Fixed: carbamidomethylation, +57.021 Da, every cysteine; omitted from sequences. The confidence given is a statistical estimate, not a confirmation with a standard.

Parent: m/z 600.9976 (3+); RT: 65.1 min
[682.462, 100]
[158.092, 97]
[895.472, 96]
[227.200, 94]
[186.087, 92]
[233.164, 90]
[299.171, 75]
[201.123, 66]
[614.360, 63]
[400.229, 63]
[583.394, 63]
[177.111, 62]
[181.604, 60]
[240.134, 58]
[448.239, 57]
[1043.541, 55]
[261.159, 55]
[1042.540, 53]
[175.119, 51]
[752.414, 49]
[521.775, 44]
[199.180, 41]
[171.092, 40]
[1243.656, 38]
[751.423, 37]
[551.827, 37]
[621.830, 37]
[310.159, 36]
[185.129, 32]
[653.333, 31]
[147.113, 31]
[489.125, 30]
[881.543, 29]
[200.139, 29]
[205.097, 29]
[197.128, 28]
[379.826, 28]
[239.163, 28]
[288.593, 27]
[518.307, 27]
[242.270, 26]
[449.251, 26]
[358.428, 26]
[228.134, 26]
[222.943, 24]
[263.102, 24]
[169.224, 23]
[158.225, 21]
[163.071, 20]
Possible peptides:
- NAIFLSLFGSHLTPQR (prob. 99%)
Formula: C83H129N23O22
Error: +1.5 ppm
From protein: Integrator complex subunit 15 (IntS15, Q9VPF9)
Measured neutral mass: 1799.971 Da
Order not shown by the fragments: N1-A2, F4-L5, S6-L7, G9-S10, L12-T13, P14-Q15
Interpreted peaks: 158.092 is a2, 175.119 is y1, 186.087 is b2, 299.171 is b3, 400.229 is y3, 448.239 is y8²⁺, 449.251 is int HLTP, 521.775 is y9²⁺, 614.360 is y5, 621.830 is y11²⁺, 751.423 is y6, 895.472 is y8, 1042.540 is y9, 1043.541 is y9 isotope

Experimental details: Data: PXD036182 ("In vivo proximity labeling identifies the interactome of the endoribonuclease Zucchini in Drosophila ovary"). Origin (species): Drosophila melanogaster. Sample details: material: ovary; extract: streptavidin-enriched biotinylated peptides. The proteins underwent trypsin digestion. Mass spectrometer: Orbitrap Eclipse. Fragmentation method: HCD.